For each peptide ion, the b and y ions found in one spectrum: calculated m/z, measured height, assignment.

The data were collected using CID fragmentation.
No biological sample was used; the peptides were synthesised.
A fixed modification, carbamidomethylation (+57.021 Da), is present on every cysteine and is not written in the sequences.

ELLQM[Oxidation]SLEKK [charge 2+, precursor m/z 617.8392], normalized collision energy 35
(243.134 : 29) <b2>
(275.208 : 57) <y2>
(356.218 : 14) <b3>
(404.250 : 29) <y3>
(496.776 : 100) <y8(2+)>
(517.334 : 29) <y4>
(544.786 : 14) <b9(2+)>
(553.318 : 86) <y9(2+)>
(604.366 : 43) <y5>
(718.344 : 14) <b6>
(751.402 : 43) <y6>
(879.460 : 43) <y7>
(960.471 : 57) <b8>
(992.544 : 43) <y8>
(1088.566 : 29) <b9>

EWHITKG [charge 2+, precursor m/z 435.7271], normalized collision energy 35
(204.134 : 7) <y2>
(278.166 : 49) <y5(2+)>
(283.640 : 2) <b4(2+)>
(305.182 : 45) <y3>
(316.129 : 20) <b2>
(334.164 : 2) <b5(2+)>
(371.206 : 24) <y6(2+)>
(398.211 : 42) <b6(2+)>
(418.266 : 100) <y4>
(453.188 : 13) <b3>
(555.325 : 55) <y5>
(566.272 : 11) <b4>
(667.320 : 5) <b5>

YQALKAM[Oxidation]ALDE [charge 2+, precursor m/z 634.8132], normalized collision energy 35
(263.087 : 20) <y2>
(292.129 : 33) <b2>
(338.195 : 2) <b6(2+)>
(363.166 : 15) <b3>
(376.171 : 9) <y3>
(397.192 : 1) <y7(2+)>
(411.713 : 2) <b7(2+)>
(447.209 : 24) <y4>
(453.734 : 6) <y8(2+)>
(476.250 : 21) <b4>
(489.252 : 13) <y9(2+)>
(503.773 : 43) <b9(2+)>
(553.282 : 21) <y10(2+)>
(561.287 : 100) <b10(2+)>
(594.244 : 17) <y5>
(604.345 : 36) <b5>
(665.281 : 8) <y6>
(675.382 : 5) <b6>
(793.376 : 14) <y7>
(822.418 : 15) <b7>
(893.455 : 15) <b8>
(906.460 : 16) <y8>
(977.497 : 81) <y9>
(1006.539 : 43) <b9>
(1105.556 : 2) <y10>
(1121.566 : 8) <b10>

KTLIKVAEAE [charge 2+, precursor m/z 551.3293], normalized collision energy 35
(219.098 : 16) <y2>
(230.150 : 6) <b2>
(343.234 : 5) <b3>
(348.140 : 4) <y3>
(419.177 : 10) <y4>
(436.758 : 1) <y8(2+)>
(442.284 : 5) <b8(2+)>
(456.318 : 25) <b4>
(477.803 : 31) <b9(2+)>
(487.282 : 5) <y9(2+)>
(518.246 : 7) <y5>
(584.413 : 10) <b5>
(646.341 : 34) <y6>
(683.481 : 16) <b6>
(754.519 : 16) <b7>
(759.425 : 28) <y7>
(872.509 : 58) <y8>
(883.561 : 23) <b8>
(954.598 : 12) <b9>
(973.556 : 100) <y9>

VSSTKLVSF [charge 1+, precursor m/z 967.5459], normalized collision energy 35
(375.187 : 2) <b4>
(503.282 : 8) <b5>
(593.366 : 3) <y5>
(616.366 : 35) <b6>
(694.413 : 4) <y6>
(715.435 : 100) <b7>
(781.445 : 4) <y7>
(802.467 : 45) <b8>

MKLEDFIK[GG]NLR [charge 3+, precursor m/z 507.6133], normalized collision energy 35
(175.119 : 9) <y1>
(260.143 : 14) <b2>
(288.203 : 15) <y2>
(309.152 : 1) <b5(2+)>
(322.696 : 38) <y4(2+)>
(373.227 : 7) <b3>
(379.238 : 35) <y5(2+)>
(382.686 : 5) <b6(2+)>
(402.246 : 63) <y3>
(439.228 : 13) <b7(2+)>
(452.772 : 100) <y6(2+)>
(502.269 : 4) <b4>
(560.297 : 24) <b8(2+)>
(574.807 : 12) <y8(2+)>
(617.296 : 46) <b5>
(631.349 : 77) <y9(2+)>
(644.384 : 96) <y4>
(673.860 : 14) <b10(2+)>
(695.396 : 55) <y10(2+)>
(757.468 : 10) <y5>
(764.365 : 37) <b6>
(877.449 : 20) <b7>
(904.536 : 2) <y6>
(1019.563 : 4) <y7>

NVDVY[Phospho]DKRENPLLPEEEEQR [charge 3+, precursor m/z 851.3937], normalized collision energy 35
(303.178 : 5) <y2>
(329.146 : 6) <b3>
(345.656 : 2) <y5(2+)>
(428.214 : 4) <b4>
(432.220 : 2) <y3>
(458.704 : 18) <y7(2+)>
(515.246 : 3) <y8(2+)>
(535.737 : 6) <b8(2+)>
(561.263 : 7) <y4>
(571.788 : 3) <y9(2+)>
(600.258 : 3) <b9(2+)>
(620.314 : 2) <y10(2+)>
(657.280 : 11) <b10(2+)>
(671.244 : 8) <b5>
(677.336 : 3) <y11(2+)>
(690.305 : 10) <y5>
(705.806 : 7) <b11(2+)>
(741.857 : 8) <y12(2+)>
(762.348 : 14) <b12(2+)>
(786.271 : 17) <b6>
(818.890 : 58) <b13(2+)>
(819.348 : 30) <y6>
(819.908 : 28) <y13(2+)>
(867.417 : 4) <b14(2+)>
(883.955 : 32) <y14(2+)>
(914.366 : 3) <b7>
(916.401 : 100) <y7>
(931.938 : 6) <b15(2+)>
(941.469 : 6) <y15(2+)>
(996.459 : 7) <b16(2+)>
(1029.485 : 31) <y8>
(1060.980 : 5) <b17(2+)>
(1062.984 : 26) <y16(2+)>
(1070.467 : 2) <b8>
(1112.518 : 18) <y17(2+)>
(1125.502 : 14) <b18(2+)>
(1142.569 : 5) <y9>
(1170.031 : 76) <y18(2+)>
(1189.531 : 2) <b19(2+)>
(1199.509 : 4) <b9>
(1219.565 : 2) <y19(2+)>
(1239.622 : 9) <y10>
(1313.552 : 9) <b10>
(1353.664 : 2) <y11>
(1482.707 : 3) <y12>
(1523.689 : 2) <b12>
(1636.773 : 3) <b13>

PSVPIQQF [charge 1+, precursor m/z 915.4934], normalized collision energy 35
(381.213 : 2) <b4>
(422.203 : 11) <y3>
(494.297 : 10) <b5>
(535.287 : 2) <y4>
(622.356 : 39) <b6>
(632.340 : 100) <y5>
(731.409 : 2) <y6>
(750.414 : 56) <b7>

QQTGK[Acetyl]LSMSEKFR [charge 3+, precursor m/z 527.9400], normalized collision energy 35
(175.119 : 1) <y1>
(225.645 : 1) <y3(2+)>
(257.124 : 3) <b2>
(322.187 : 4) <y2>
(333.682 : 5) <y5(2+)>
(358.172 : 2) <b3>
(399.202 : 9) <y6(2+)>
(415.194 : 9) <b4>
(442.718 : 78) <y7(2+)>
(450.282 : 3) <y3>
(499.260 : 100) <y8(2+)>
(502.247 : 3) <b9(2+)>
(566.769 : 4) <b10(2+)>
(579.325 : 2) <y4>
(584.313 : 13) <y9(2+)>
(585.299 : 2) <b5>
(612.824 : 64) <y10(2+)>
(663.348 : 93) <y11(2+)>
(666.357 : 7) <y5>
(698.383 : 2) <b6>
(727.377 : 2) <y12(2+)>
(797.397 : 3) <y6>
(884.429 : 2) <y7>

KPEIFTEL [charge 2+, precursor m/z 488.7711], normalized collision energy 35
(226.155 : 3) <b2>
(261.145 : 11) <y2>
(355.198 : 4) <b3>
(358.703 : 9) <b6(2+)>
(362.192 : 15) <y3>
(423.224 : 44) <b7(2+)>
(468.282 : 27) <b4>
(509.261 : 21) <y4>
(615.350 : 19) <b5>
(622.345 : 2) <y5>
(716.398 : 34) <b6>
(751.387 : 2) <y6>
(845.440 : 100) <b7>

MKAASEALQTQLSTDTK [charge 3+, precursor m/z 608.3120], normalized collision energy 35
(248.160 : 38) <y2>
(260.143 : 14) <b2>
(331.180 : 5) <b3>
(332.679 : 7) <y6(2+)>
(363.187 : 10) <y3>
(396.709 : 12) <y7(2+)>
(401.710 : 19) <b8(2+)>
(402.217 : 12) <b4>
(447.232 : 38) <y8(2+)>
(464.235 : 45) <y4>
(465.739 : 17) <b9(2+)>
(489.249 : 17) <b5>
(511.262 : 19) <y9(2+)>
(516.263 : 36) <b10(2+)>
(551.267 : 100) <y5>
(567.804 : 21) <y10(2+)>
(580.292 : 95) <b11(2+)>
(603.322 : 5) <y11(2+)>
(618.292 : 29) <b6>
(636.834 : 26) <b12(2+)>
(664.351 : 95) <y6>
(667.844 : 2) <y12(2+)>
(680.350 : 21) <b13(2+)>
(689.329 : 29) <b7>
(711.360 : 14) <y13(2+)>
(730.874 : 7) <b14(2+)>
(746.878 : 5) <y14(2+)>
(782.397 : 7) <y15(2+)>
(788.388 : 81) <b15(2+)>
(792.410 : 50) <y7>
(802.413 : 71) <b8>
(838.912 : 12) <b16(2+)>
(846.444 : 26) <y16(2+)>
(893.457 : 55) <y8>
(930.471 : 24) <b9>
(1021.516 : 14) <y9>
(1031.519 : 7) <b10>

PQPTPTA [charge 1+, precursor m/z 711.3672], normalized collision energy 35
(226.119 : 8) <b2>
(288.155 : 39) <y3>
(389.203 : 2) <y4>
(424.219 : 26) <b4>
(486.256 : 100) <y5>
(521.272 : 1) <b5>
(614.314 : 3) <y6>
(622.320 : 3) <b6>

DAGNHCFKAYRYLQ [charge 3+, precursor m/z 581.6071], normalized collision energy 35
(187.071 : 4) <b2>
(244.093 : 3) <b3>
(260.160 : 1) <y2>
(358.136 : 2) <b4>
(407.216 : 1) <y6(2+)>
(465.698 : 3) <b8(2+)>
(471.264 : 4) <y7(2+)>
(495.195 : 19) <b5>
(501.217 : 14) <b9(2+)>
(624.813 : 10) <y9(2+)>
(655.225 : 4) <b6>
(660.799 : 4) <b11(2+)>
(693.343 : 34) <y10(2+)>
(742.388 : 34) <y5>
(750.364 : 9) <y11(2+)>
(778.875 : 100) <y12(2+)>
(798.872 : 34) <b13(2+)>
(802.294 : 14) <b7>
(813.425 : 35) <y6>
(814.394 : 18) <y13(2+)>
(930.389 : 3) <b8>
(941.520 : 3) <y7>
(1088.589 : 1) <y8>

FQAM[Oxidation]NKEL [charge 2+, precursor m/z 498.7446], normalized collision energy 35
(261.145 : 3) <y2>
(276.134 : 50) <b2>
(347.171 : 8) <b3>
(368.676 : 3) <b6(2+)>
(389.239 : 3) <y3>
(425.210 : 10) <y7(2+)>
(433.197 : 95) <b7(2+)>
(608.250 : 3) <b5>
(650.318 : 10) <y5>
(721.355 : 100) <y6>
(736.345 : 14) <b6>
(849.413 : 3) <y7>
(865.387 : 22) <b7>